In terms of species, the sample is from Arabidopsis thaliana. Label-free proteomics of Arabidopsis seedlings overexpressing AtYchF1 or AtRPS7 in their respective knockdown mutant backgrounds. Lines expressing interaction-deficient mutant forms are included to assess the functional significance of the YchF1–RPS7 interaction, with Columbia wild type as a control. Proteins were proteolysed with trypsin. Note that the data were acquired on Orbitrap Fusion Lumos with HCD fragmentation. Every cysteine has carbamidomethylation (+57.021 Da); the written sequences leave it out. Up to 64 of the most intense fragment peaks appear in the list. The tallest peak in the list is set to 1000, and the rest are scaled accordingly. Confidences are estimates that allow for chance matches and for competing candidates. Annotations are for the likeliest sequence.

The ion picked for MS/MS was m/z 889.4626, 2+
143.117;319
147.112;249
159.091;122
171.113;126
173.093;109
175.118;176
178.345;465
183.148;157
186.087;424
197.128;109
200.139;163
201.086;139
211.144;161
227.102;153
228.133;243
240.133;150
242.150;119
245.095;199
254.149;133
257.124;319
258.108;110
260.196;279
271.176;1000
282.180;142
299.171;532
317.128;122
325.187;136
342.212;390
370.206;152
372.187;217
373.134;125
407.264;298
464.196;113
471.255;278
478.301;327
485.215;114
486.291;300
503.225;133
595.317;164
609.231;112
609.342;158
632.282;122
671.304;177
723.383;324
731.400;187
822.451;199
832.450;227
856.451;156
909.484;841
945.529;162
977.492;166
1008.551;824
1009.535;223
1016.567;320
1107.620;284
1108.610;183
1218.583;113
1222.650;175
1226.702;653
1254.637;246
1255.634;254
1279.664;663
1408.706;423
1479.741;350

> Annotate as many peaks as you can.
| m/z | ion |
|---|---|
| 143.12 | internal GI-CO |
| 147.11 | y1 |
| 171.11 | internal GI |
| 173.09 | internal AE-CO |
| 186.09 | b3 |
| 201.09 | internal AE |
| 228.13 | internal GGI |
| 242.15 | internal GIA |
| 258.11 | internal AEG |
| 260.20 | y2 |
| 271.18 | a4 |
| 299.17 | b4 |
| 317.13 | internal NMA |
| 342.21 | a5 |
| 370.21 | b5 |
| 373.13 | internal AEGD |
| 407.26 | y3 |
| 464.20 | internal NMAF |
| 478.30 | y4 |
| 609.34 | y5 |
| 671.30 | b8 |
| 723.38 | y6 |
| 822.45 | y7 |
| 909.48 | y8 |
| 1008.55 | y9 |
| 1107.62 | y10 |
| 1222.65 | y11 |
| 1279.66 | y12 |
| 1408.71 | y13 |
| 1479.74 | y14 |

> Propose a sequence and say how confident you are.
#1 AGGIAEGDVVSVNMAFLK | 0.99